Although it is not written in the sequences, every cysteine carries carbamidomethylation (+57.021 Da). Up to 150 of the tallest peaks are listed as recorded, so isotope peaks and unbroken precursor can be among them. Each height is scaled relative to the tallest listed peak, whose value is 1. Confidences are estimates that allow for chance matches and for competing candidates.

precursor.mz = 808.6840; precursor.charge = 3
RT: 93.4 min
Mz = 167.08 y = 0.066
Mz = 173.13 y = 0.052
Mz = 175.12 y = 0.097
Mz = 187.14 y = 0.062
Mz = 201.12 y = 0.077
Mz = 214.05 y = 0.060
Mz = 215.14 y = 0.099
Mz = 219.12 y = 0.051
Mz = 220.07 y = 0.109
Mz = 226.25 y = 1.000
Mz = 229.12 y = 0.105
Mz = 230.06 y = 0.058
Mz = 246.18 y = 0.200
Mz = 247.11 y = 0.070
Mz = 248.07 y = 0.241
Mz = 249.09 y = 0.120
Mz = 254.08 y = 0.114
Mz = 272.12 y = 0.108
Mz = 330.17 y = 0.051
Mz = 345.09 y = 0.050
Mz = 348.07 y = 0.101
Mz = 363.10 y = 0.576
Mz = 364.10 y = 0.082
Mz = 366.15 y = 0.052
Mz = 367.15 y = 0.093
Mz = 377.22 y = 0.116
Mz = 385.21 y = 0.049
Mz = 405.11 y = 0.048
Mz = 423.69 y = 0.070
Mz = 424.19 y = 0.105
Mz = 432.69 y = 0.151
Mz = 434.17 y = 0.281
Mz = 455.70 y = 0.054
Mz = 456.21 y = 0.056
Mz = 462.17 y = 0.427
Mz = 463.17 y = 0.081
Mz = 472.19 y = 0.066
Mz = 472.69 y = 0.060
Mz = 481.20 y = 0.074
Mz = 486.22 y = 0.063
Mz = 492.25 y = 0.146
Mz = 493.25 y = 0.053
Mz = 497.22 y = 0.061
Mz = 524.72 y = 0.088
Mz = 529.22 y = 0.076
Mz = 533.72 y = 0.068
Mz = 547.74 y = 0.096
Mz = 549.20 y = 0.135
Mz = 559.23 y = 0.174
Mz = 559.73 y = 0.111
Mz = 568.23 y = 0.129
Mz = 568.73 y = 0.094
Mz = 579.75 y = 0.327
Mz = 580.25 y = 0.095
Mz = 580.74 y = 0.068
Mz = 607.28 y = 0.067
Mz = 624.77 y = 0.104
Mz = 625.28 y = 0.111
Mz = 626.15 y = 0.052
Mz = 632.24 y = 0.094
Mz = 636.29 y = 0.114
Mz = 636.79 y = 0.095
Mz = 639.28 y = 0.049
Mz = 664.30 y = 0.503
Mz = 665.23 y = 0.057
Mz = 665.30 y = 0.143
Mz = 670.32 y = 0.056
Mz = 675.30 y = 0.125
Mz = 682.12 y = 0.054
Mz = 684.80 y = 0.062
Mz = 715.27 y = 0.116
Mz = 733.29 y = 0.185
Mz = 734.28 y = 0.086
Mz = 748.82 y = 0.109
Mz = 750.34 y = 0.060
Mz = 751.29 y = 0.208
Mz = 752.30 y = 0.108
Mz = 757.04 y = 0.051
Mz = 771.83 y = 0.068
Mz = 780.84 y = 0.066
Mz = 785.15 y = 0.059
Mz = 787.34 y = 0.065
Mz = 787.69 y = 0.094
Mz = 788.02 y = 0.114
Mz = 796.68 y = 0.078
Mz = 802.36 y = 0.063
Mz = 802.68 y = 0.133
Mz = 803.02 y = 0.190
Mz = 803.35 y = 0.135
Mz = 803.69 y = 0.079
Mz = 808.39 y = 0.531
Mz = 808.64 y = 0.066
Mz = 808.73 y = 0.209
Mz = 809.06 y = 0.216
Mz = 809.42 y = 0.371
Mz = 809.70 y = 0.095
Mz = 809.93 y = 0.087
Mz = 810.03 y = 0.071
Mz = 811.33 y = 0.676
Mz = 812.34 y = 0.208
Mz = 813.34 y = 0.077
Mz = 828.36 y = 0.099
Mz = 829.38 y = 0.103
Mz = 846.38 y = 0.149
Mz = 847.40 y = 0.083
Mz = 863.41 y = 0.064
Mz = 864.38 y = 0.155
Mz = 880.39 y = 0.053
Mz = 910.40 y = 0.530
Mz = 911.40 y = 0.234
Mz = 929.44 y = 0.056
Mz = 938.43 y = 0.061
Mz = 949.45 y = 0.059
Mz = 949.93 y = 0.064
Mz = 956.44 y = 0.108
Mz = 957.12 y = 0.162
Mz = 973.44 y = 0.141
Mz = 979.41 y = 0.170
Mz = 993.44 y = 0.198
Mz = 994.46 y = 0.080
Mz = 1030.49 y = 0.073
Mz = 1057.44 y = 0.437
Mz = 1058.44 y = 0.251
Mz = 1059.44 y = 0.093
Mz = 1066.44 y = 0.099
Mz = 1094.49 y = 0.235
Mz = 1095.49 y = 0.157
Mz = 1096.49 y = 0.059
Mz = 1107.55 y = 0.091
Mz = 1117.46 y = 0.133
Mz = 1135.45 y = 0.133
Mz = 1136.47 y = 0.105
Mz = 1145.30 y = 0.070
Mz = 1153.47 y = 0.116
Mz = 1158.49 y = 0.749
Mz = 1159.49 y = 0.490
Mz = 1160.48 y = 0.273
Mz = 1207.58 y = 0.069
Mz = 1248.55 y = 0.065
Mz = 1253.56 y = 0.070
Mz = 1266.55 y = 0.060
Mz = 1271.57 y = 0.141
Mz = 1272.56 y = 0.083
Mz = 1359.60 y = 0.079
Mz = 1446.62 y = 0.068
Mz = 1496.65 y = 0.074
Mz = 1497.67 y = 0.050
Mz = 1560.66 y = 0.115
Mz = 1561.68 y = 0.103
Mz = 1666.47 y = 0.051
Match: CSDVSTTIDSSLTM[+15.9949]VM[+15.9949]GDDMVK
Match probability: 0.99
Modified residues: oxidation on M14 and oxidation on M16
Formula: C95H162N24O41S4
Precursor error: +3.7 ppm
Share of listed intensity explained: 60%
Backbone bonds with an ion: 18 of 21
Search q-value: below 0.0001
Residues the ladder does not order: C1-S2, V21-K22
Ion assignments: 1158.49 = y10, 811.33 = y7, 363.10 = b3, 910.40 = y8, 664.30 = y6, 1159.49 = y10 isotope, 1057.44 = y9, 462.17 = b4, 579.75 = y10++, 434.17 = a4, 1160.48 = y10 2nd isotope, 1058.44 = y9 isotope, 248.07 = b2, 1094.49 = y10-CH4SO, 911.40 = y8 isotope, 751.29 = b7, 812.34 = y7 isotope, 246.18 = y2, 993.44 = y9-CH4SO, 803.02 = p-H2O+++ isotope, 733.29 = b7-H2O, 979.41 = b9, 1095.49 = y10-CH4SO isotope, 864.38 = b8, 492.25 = y4, 665.30 = y6 isotope, 1271.57 = y11, 973.44 = y18-NH3++, 549.20 = b5, 802.68 = p-H2O+++, 1135.45 = b11-H2O, 249.09 = TM[+15.9949] internal, 377.22 = y3, 1153.47 = b11, 1560.66 = y14, 636.29 = y11++, 220.07 = a2, 752.30 = b7 isotope, 229.12 = ID internal, 1136.47 = b11-H2O isotope, 215.14 = TI internal, 1066.44 = b10, 547.74 = y10-CH4SO++, 636.79 = y11++ isotope, 580.25 = y10++ isotope, 632.24 = b6-H2O, 1059.44 = y9 2nd isotope, 734.28 = b7-H2O isotope, 1272.56 = y11 isotope, 364.10 = b3 isotope, 463.17 = b4 isotope, 201.12 = SL internal, 813.34 = y7 2nd isotope, 529.22 = y9++, 247.11 = M[+15.9949]V internal, 1253.56 = y11-H2O, 1207.58 = y11-CH4SO, 771.83 = y14-H2O++, 607.28 = y5, 780.84 = y14++, 1248.55 = b12-H2O, 187.14 = TI-CO internal, 938.43 = y17++, 497.22 = y9-CH4SO++, 1266.55 = b12, 1096.49 = y10-CH4SO 2nd isotope, 230.06 = b2-H2O, 456.21 = y8++ isotope, 455.70 = y8++, 493.25 = y4 isotope, 173.13 = SL-CO internal, 219.12 = M[+15.9949]V-CO internal, 330.17 = TID internal, 345.09 = b3-H2O

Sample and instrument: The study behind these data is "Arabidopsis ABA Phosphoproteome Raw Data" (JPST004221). Species sampled: Arabidopsis thaliana. Phosphopeptides enriched by HAMMOC (hydroxy acid-modified metal oxide chromatography); label-free quantification by data-dependent acquisition on a Q Exactive. The sample: strain: Col-0; genotype: wild type; material: shoot; treatment: abscisic acid (ABA); dose: 50 µM; time: 90 min; extract: phosphopeptide enrichment (HAMMOC). Peptides were generated by digestion with trypsin. Run on Q Exactive, fragmented with HCD.